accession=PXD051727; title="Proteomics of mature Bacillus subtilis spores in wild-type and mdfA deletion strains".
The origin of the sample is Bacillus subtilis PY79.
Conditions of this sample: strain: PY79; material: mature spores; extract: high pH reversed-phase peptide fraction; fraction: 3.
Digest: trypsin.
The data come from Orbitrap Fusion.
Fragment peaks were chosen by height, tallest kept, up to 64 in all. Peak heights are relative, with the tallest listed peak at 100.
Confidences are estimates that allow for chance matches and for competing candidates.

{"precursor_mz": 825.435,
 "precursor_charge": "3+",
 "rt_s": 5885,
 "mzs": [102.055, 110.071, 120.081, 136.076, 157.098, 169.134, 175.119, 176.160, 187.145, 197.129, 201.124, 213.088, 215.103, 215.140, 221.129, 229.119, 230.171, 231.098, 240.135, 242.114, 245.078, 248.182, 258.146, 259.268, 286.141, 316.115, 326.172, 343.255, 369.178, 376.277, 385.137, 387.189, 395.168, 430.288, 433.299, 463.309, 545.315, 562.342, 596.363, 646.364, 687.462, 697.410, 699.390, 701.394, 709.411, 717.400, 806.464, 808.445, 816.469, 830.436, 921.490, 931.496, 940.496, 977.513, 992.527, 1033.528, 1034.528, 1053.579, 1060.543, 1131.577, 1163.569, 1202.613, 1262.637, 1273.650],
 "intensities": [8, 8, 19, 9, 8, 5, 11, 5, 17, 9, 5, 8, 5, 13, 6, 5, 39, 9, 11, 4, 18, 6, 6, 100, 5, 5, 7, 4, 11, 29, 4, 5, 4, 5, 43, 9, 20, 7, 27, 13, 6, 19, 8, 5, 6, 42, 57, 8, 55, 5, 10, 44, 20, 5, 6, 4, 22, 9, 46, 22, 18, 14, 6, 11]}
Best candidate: [TMT6plex]-ISN[Deamidated]TAVDEAAAFIDQTYGK[TMT6plex] as its M+1 isotope (fairly confident)
Mods: a TMT 6/10/11-plex tag on the N-terminus, deamidation on N3 and a TMT 6/10/11-plex tag on K19 | Cleavages seen: 17 of 18 | Protein: DNA topoisomerase 1 (topA, P39814) | Measured neutral mass: 2473.283 Da (M+1 peak)
Identified fragments:
102.055	Imm-E
120.081	Imm-F
136.076	Imm-Y
201.124	int(ID-CO)
215.103	int(VD)
229.119	int(ID)
230.171	tag ion
245.078	int(DE)
286.141	int(AVD)
316.115	int(DEA)
343.255	b1
376.277	y1
387.189	int(N[Deamidated]TAV)
430.288	b2
433.299	y2
545.315	b3
596.363	y3
646.364	b4
697.410	y4
699.390	b5-H2O
717.400	b5
808.445	y5-NH3
816.469	b6
931.496	b7
940.496	y6
1053.579	y7
1060.543	b8
1131.577	b9
1202.613	b10
1273.650	b11